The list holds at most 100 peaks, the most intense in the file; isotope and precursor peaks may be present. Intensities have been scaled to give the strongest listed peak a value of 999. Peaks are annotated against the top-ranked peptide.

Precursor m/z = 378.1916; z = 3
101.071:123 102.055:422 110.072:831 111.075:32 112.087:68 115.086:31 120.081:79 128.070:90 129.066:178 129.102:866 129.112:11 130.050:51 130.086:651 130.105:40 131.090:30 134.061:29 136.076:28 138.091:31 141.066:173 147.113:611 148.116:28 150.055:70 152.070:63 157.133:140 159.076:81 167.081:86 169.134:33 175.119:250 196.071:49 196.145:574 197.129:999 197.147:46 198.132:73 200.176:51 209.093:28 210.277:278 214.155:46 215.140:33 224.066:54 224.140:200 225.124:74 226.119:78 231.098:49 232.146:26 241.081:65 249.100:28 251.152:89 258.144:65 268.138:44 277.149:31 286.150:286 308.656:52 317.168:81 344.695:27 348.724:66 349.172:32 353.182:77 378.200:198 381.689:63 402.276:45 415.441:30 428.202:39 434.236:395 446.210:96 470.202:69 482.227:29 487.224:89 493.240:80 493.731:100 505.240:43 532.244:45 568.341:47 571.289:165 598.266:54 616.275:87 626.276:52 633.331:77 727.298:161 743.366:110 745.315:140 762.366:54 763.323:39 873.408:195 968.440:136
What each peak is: 101.07 -> a(1), 102.06 -> imm(E), 112.09 -> imm(R-NH3), 129.10 -> y(1)-H2O, 129.11 -> imm(R), 130.09 -> y(1)-NH3, 131.09 -> y(1)-NH3 iso1, 147.11 -> y(1), 148.12 -> y(1) iso1, 214.16 -> a(2), 224.14 -> b(2)-H2O, 225.12 -> b(2)-NH3, 308.66 -> y(5)-NH3 2+, 317.17 -> y(5) 2+, 349.17 -> y(3), 353.18 -> b(3)-H2O, 381.69 -> y(6) 2+, 446.21 -> y(7) 2+, 482.23 -> b(4)-H2O, 487.22 -> internal QRSD, 493.73 -> b(8) 2+, 633.33 -> y(5), 762.37 -> y(6), 873.41 -> y(7)-H2O, 968.44 -> b(8)-H2O
Likeliest peptide: QLEEQRSDK
Assignment confidence: 99%
Other contenders: none in contention
Elemental formula: C45H77N15O19
Intensity explained: 37%
Backbone bonds with an ion: 5 of 8
Source protein: Translation initiation factor IF-2 (infB, P17889)
Residues: 489-497
Taxon: Bacillus subtilis

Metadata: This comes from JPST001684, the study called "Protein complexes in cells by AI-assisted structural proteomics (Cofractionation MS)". The sample originates from Bacillus subtilis subsp. subtilis str. 168. Recorded for this sample: strain: 168. For digestion, trypsin was used. The mass spectrometer was Q Exactive.